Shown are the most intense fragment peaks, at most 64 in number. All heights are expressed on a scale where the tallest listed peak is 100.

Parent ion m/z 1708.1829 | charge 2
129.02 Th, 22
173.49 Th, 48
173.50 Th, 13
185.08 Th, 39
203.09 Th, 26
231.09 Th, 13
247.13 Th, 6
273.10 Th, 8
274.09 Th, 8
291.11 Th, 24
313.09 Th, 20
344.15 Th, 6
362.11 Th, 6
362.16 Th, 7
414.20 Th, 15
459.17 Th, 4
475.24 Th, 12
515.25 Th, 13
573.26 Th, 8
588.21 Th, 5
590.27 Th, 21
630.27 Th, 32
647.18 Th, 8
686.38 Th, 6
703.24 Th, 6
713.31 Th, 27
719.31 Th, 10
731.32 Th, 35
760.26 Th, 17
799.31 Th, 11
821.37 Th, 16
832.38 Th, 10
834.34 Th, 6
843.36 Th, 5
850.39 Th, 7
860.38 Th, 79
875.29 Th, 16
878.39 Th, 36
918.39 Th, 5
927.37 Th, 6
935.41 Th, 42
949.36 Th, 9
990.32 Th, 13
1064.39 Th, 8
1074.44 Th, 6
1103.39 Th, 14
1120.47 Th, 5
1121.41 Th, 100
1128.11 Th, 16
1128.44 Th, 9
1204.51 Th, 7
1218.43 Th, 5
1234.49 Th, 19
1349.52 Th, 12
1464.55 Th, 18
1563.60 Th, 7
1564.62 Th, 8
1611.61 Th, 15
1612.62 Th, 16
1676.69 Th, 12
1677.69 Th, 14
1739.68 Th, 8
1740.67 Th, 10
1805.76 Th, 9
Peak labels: 1121.41: y10; 860.38: b7-H2O; 935.41: b8; 878.39: b7; 731.32: b6; 630.27: b5; 713.31: b6-H2O; 590.27: y5; 1234.49: y11; 1464.55: y13; 1612.62: y14 isotope; 414.20: b3; 1611.61: y14; 1677.69: b15 isotope; 1103.39: y10-H2O; 515.25: b4; 1349.52: y12; 475.24: y4; 1676.69: b15; 719.31: y6; 1740.67: y15 isotope; 949.36: y8; 1564.62: b14 isotope; 1064.39: y9; 1739.68: y15; 362.16: y3; 1563.60: b14; 850.39: a7; 1204.51: b11; 247.13: y2; 834.34: y7; 344.15: y3-H2O; 918.39: b8-NH3; 459.17: internal-DIDD
Call: [+57.0215]-INETDTFGPGDDDEIQFDDIGDDDEDIDDI, 75%
Neutral mass: 3414.351 Da

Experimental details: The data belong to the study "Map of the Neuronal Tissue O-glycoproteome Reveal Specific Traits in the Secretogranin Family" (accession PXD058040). The sample comes from Homo sapiens. The peptides result from digestion with trypsin. The fragmentation method was HCD, and the measurements were made on Orbitrap Fusion.